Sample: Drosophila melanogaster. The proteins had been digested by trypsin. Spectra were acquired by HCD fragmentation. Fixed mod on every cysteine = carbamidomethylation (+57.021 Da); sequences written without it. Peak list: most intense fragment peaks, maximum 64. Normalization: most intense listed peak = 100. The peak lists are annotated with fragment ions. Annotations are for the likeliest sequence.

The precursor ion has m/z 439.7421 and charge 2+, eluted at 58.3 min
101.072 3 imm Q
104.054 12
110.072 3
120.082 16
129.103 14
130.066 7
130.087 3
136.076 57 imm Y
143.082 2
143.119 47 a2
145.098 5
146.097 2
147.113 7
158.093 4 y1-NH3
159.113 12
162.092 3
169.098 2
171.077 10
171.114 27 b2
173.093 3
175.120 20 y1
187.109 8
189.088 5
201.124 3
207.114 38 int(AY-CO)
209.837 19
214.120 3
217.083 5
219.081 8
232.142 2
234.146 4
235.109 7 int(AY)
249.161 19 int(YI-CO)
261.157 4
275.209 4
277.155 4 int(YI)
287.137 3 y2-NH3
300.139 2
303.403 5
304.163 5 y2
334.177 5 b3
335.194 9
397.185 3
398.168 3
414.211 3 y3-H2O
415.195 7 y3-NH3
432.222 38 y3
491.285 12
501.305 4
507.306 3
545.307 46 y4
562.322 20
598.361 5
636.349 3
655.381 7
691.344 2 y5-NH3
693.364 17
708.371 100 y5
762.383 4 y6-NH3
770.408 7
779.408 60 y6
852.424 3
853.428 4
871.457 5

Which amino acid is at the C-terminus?
That is arginine (R).

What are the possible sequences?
{"VAYIQER": "99%"}

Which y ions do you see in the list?
y1, y2, y3, y4, y5 and y6.

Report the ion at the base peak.
m/z 708.371 = y5; the last 5 residues (YIQER), charge 1+.